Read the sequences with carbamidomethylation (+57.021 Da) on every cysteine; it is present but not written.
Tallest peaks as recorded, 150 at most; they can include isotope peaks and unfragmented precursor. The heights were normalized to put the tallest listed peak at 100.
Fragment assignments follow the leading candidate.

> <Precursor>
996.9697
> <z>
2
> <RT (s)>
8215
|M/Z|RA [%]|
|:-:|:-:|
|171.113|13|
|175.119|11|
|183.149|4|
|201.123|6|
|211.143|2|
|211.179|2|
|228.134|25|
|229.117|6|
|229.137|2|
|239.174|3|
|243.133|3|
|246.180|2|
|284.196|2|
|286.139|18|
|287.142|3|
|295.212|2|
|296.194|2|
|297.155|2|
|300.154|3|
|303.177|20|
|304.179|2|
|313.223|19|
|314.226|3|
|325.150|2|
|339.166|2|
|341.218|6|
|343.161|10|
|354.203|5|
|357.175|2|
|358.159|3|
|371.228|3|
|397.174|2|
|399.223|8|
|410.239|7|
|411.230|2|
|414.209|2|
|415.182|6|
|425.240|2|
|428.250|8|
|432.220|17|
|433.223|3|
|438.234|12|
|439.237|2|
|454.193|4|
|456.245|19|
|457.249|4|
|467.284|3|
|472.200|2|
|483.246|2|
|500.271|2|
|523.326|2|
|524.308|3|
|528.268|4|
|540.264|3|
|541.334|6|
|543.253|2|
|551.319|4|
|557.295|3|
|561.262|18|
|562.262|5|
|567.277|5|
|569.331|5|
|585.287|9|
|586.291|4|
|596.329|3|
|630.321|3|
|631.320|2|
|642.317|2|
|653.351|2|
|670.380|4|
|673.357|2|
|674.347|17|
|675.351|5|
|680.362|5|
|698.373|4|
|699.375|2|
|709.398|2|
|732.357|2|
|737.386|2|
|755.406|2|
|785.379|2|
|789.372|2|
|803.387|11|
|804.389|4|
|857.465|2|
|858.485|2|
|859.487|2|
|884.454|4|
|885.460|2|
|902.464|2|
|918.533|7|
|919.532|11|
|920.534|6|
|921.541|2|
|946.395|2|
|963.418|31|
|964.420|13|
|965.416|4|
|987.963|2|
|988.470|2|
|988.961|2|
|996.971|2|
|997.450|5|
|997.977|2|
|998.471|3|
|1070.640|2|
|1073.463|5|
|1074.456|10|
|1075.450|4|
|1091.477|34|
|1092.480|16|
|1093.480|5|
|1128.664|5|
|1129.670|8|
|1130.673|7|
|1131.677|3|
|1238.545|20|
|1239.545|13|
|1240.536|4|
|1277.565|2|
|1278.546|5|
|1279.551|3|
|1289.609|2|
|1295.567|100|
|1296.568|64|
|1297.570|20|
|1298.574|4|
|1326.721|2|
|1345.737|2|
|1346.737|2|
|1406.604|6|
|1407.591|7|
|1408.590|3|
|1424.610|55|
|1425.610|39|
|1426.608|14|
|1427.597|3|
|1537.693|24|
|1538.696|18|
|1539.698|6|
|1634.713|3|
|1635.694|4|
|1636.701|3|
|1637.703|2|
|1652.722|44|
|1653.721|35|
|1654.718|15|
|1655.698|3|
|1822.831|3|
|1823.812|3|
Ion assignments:
175.119  y1
303.177  y2
432.220  y3
561.262  y4
674.347  y5
803.387  y6
963.418  y7
1091.477  y8
1238.545  y9
1295.567  y10
1424.610  y11
1537.693  y12
1652.722  y13
1822.831  y15
171.113  b2
228.134  b3
341.218  b4
456.245  b5
569.331  b6
698.373  b7
902.464  b9
414.209  y3-H2O
543.253  y4-H2O
785.379  y6-H2O
946.395  y7-NH3
1073.463  y8-H2O
1074.456  y8-NH3
1277.565  y10-H2O
1278.546  y10-NH3
1406.604  y11-H2O
1407.591  y11-NH3
1634.713  y13-H2O
1635.694  y13-NH3
438.234  b5-H2O
551.319  b6-H2O
680.362  b7-H2O
737.386  b8-H2O
884.454  b9-H2O
313.223  a4
428.250  a5
541.334  a6
670.380  a7
987.963  parent-H2O 2+
996.971  parent 2+
201.123  int(ID-CO)
229.117  int(ID)
243.133  int(LE)
284.196  int(LGI)
286.139  int(GID)
300.154  int(LEG)
358.159  int(DLE)
399.223  int(LGID)
415.182  int(DLEG)
229.137  b3 iso1
287.142  int(GID) iso1
304.179  y2 iso1
314.226  a4 iso1
433.223  y3 iso1
439.237  b5-H2O iso1
457.249  b5 iso1
562.262  y4 iso1
675.351  y5 iso1
699.375  b7 iso1
804.389  y6 iso1
885.460  b9-H2O iso1
964.420  y7 iso1
965.416  y7 iso2
988.470  parent-H2O 2+ iso1
1075.450  y8-NH3 iso1
1092.480  y8 iso1
1093.480  y8 iso2
1239.545  y9 iso1
1279.551  y10-NH3 iso1
1296.568  y10 iso1
1297.570  y10 iso2
1298.574  y10 iso3
1408.590  y11-NH3 iso1
1425.610  y11 iso1
1426.608  y11 iso2
1538.696  y12 iso1
1539.698  y12 iso2
1636.701  y13-NH3 iso1
1637.703  y13-NH3 iso2
1653.721  y13 iso1
1654.718  y13 iso2
Putative IDs:
1) GLGIDLEGFQCELEEQR [99%]
Elemental formula: C84H133N23O31S | Calculated mass: 1991.9259 Da | Mass error: -0.5 ppm | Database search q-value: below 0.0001 | Source protein: Alanine--tRNA ligase (alaS, O67323) | Protein positions: 406-422 | Stretches of unproven order: G1-L2

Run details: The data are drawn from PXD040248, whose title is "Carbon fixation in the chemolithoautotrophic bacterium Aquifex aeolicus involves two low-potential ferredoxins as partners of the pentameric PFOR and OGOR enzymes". Sampled organism(s): Aquifex aeolicus. Experimental condition: strain: VF5; material: cells; medium: SME mineral medium with thiosulfate under H2/CO2; time: late exponential phase; extract: total protein extract (5% SDS), S-Trap digestion. The proteins were cleaved with trypsin. Precursors were fragmented using HCD; instrument: Q Exactive.